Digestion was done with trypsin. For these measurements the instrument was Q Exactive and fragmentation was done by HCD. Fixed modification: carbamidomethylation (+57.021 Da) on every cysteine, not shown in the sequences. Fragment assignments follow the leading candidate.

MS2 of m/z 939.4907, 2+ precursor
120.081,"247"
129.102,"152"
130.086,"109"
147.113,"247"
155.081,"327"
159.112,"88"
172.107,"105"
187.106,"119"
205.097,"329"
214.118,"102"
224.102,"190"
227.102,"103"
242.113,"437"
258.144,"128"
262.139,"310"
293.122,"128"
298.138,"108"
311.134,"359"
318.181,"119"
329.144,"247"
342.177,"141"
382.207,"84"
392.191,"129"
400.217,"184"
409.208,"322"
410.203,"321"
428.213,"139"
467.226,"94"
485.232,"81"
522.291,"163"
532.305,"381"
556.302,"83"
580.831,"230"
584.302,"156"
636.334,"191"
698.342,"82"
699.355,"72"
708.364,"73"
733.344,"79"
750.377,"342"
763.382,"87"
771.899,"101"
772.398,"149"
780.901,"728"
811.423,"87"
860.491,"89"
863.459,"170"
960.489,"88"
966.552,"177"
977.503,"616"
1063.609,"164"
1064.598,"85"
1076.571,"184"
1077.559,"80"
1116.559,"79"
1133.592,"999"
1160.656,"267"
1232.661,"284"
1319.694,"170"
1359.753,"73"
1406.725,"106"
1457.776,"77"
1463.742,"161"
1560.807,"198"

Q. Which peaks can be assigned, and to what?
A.
mz,ion
120.081,immonium F
129.102,y1-H2O
130.086,y1-NH3
147.113,y1
155.081,PG internal
159.112,SV-CO internal
187.106,SV internal
205.097,b2
214.118,VN internal
224.102,PGS-H2O internal
242.113,PGS internal
262.139,y2
318.181,b3
329.144,PGSS internal
342.177,NIN internal
409.208,y3
428.213,PGSSV internal
485.232,PGSSVG internal
522.291,y4
636.334,y5
733.344,y6-NH3
750.377,y6
771.899,y15-H2O++
772.398,y15-H2O++ isotope
780.901,y15++
863.459,y7
977.503,y8
1076.571,y9
1116.559,y10-NH3
1133.592,y10
1232.661,y11
1319.694,y12
1406.725,y13
1463.742,y14
1560.807,y15

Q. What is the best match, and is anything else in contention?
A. FGLPGSSVGVNINNLFDK
Reliability: 99%

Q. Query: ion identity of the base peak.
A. That's y10 at m/z 1133.592, in other words the last 10 residues (GVNINNLFDK), charge 1+.

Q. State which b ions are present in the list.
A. b2 and b3.

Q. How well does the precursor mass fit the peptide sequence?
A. The theoretical value, m/z 939.4914, yields a relative error of -0.8 ppm.

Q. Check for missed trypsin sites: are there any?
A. It has none.